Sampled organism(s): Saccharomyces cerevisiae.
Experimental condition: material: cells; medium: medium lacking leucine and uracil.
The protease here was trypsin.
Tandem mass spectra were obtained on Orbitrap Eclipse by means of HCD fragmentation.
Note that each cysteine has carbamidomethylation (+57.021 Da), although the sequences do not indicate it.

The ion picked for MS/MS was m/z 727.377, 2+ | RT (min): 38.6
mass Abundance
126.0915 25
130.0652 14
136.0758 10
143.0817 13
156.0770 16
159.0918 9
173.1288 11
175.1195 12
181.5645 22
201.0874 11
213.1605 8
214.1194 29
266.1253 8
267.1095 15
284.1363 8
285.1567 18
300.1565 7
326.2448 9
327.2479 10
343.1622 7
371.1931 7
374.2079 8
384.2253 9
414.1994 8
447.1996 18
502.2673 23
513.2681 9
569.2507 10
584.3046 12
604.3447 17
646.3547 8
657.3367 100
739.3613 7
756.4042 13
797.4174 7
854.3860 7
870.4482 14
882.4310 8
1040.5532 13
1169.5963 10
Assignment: AAAAEK(ac)NVPLYQH
Estimated confidence: secure
Other contenders: none
Modifications: acetylation on K6
Matched intensity: 73%
Bonds covered: 10 of 12
Precursor neutral mass: 1452.739 Da
Stretches of unproven order: P9-L10
Explained peaks:
| m/z | ion |
|---|---|
| 126.0915 | Imm-K(ac)-NH3 |
| 136.0758 | Imm-Y |
| 143.0817 | b2 |
| 156.0770 | y1 |
| 201.0874 | internal AE |
| 214.1194 | b3 |
| 266.1253 | y2-H2O |
| 267.1095 | y2-NH3 |
| 284.1363 | y2 |
| 285.1567 | b4 |
| 300.1565 | internal EK(ac) |
| 343.1622 | internal AAAE |
| 371.1931 | internal AEK(ac) |
| 374.2079 | internal PLY |
| 384.2253 | internal K(ac)NV |
| 414.1994 | b5 |
| 447.1996 | y3 |
| 502.2673 | internal PLYQ |
| 513.2681 | internal EK(ac)NV |
| 584.3046 | b6 |
| 657.3367 | y5 |
| 756.4042 | y6 |
| 797.4174 | b8 |
| 870.4482 | y7 |
| 1040.5532 | y8 |
| 1169.5963 | y9 |